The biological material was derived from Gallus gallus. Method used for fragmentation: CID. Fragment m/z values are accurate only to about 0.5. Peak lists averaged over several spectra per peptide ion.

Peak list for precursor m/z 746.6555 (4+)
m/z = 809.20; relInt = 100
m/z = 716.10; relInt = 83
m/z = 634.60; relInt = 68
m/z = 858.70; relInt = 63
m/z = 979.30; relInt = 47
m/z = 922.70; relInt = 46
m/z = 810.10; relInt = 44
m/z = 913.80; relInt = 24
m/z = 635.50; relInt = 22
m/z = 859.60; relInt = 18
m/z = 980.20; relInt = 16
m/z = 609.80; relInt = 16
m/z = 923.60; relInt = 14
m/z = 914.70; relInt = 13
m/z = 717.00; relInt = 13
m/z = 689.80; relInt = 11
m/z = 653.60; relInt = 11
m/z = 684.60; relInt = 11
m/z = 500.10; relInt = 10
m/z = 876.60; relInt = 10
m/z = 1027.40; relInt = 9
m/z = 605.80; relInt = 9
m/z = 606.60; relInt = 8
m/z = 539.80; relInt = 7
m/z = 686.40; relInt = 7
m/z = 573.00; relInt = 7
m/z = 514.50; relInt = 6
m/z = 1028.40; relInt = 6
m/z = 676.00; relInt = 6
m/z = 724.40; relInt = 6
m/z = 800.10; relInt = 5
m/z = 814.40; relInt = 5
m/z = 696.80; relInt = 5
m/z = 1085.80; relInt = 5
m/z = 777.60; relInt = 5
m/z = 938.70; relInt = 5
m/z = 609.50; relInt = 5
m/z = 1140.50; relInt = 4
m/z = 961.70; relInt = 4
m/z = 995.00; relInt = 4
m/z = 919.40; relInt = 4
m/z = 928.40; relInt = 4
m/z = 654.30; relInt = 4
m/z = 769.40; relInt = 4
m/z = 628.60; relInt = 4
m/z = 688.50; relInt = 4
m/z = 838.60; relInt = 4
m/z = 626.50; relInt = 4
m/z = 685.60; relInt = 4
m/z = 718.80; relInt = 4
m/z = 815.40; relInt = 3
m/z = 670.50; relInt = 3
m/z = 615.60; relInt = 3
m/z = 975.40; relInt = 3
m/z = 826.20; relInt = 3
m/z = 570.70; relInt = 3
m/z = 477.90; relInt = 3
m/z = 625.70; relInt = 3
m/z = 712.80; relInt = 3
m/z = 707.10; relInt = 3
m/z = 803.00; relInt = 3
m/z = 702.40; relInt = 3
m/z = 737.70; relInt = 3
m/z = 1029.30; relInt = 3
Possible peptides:
#1 LDKDTLQNVLQVWYGPDEKIPSIRR [0.99]
PTMs: none | Elemental formula: C134H215N37O40 | Monoisotopic mass: 2982.5927 Da | Matched intensity: 58% | Cleavages seen: 11 of 24 | Stretches of unproven order: L1-K3, D4-L6, Y14-G15, P16-D17, E18-R25
Labelled peaks:
m/z = 809.20; relInt = 100; ion = y(13)^2
m/z = 716.10; relInt = 83; ion = y(12)^2
m/z = 634.60; relInt = 68; ion = y(11)^2 or b(11)^2
m/z = 858.70; relInt = 63; ion = y(14)^2
m/z = 979.30; relInt = 47; ion = y(16)^2
m/z = 922.70; relInt = 46; ion = y(15)^2
m/z = 810.10; relInt = 44; ion = ?
m/z = 913.80; relInt = 24; ion = ?
m/z = 635.50; relInt = 22; ion = ?
m/z = 859.60; relInt = 18; ion = ?
m/z = 980.20; relInt = 16; ion = ?
m/z = 609.80; relInt = 16; ion = ?
m/z = 923.60; relInt = 14; ion = ?
m/z = 914.70; relInt = 13; ion = ?
m/z = 717.00; relInt = 13; ion = ?
m/z = 689.80; relInt = 11; ion = ?
m/z = 653.60; relInt = 11; ion = ?
m/z = 684.60; relInt = 11; ion = b(12)^2
m/z = 500.10; relInt = 10; ion = y(8)^2
m/z = 876.60; relInt = 10; ion = y(22)^3
m/z = 1027.40; relInt = 9; ion = b(9)
m/z = 605.80; relInt = 9; ion = y(10)^2
m/z = 606.60; relInt = 8; ion = ?
m/z = 539.80; relInt = 7; ion = ?
m/z = 686.40; relInt = 7; ion = b(6)
m/z = 573.00; relInt = 7; ion = ?
m/z = 514.50; relInt = 6; ion = ?
m/z = 1028.40; relInt = 6; ion = b(9) isotope
m/z = 676.00; relInt = 6; ion = ?
m/z = 724.40; relInt = 6; ion = ?
m/z = 800.10; relInt = 5; ion = ?
m/z = 814.40; relInt = 5; ion = b(7)
m/z = 696.80; relInt = 5; ion = ?
m/z = 1085.80; relInt = 5; ion = y(18)^2
m/z = 777.60; relInt = 5; ion = b(13)^2
m/z = 938.70; relInt = 5; ion = ?
m/z = 609.50; relInt = 5; ion = ?
m/z = 1140.50; relInt = 4; ion = ?
m/z = 961.70; relInt = 4; ion = ?
m/z = 995.00; relInt = 4; ion = ?
m/z = 919.40; relInt = 4; ion = ?
m/z = 928.40; relInt = 4; ion = b(8)
m/z = 654.30; relInt = 4; ion = ?
m/z = 769.40; relInt = 4; ion = ?
m/z = 628.60; relInt = 4; ion = ?
m/z = 688.50; relInt = 4; ion = ?
m/z = 838.60; relInt = 4; ion = ?
m/z = 626.50; relInt = 4; ion = ?
m/z = 685.60; relInt = 4; ion = ?
m/z = 718.80; relInt = 4; ion = ?
m/z = 815.40; relInt = 3; ion = b(7) isotope
m/z = 670.50; relInt = 3; ion = ?
m/z = 615.60; relInt = 3; ion = ?
m/z = 975.40; relInt = 3; ion = ?
m/z = 826.20; relInt = 3; ion = ?
m/z = 570.70; relInt = 3; ion = ?
m/z = 477.90; relInt = 3; ion = ?
m/z = 625.70; relInt = 3; ion = ?
m/z = 712.80; relInt = 3; ion = ?
m/z = 707.10; relInt = 3; ion = ?
m/z = 803.00; relInt = 3; ion = ?
m/z = 702.40; relInt = 3; ion = ?
m/z = 737.70; relInt = 3; ion = ?
m/z = 1029.30; relInt = 3; ion = ?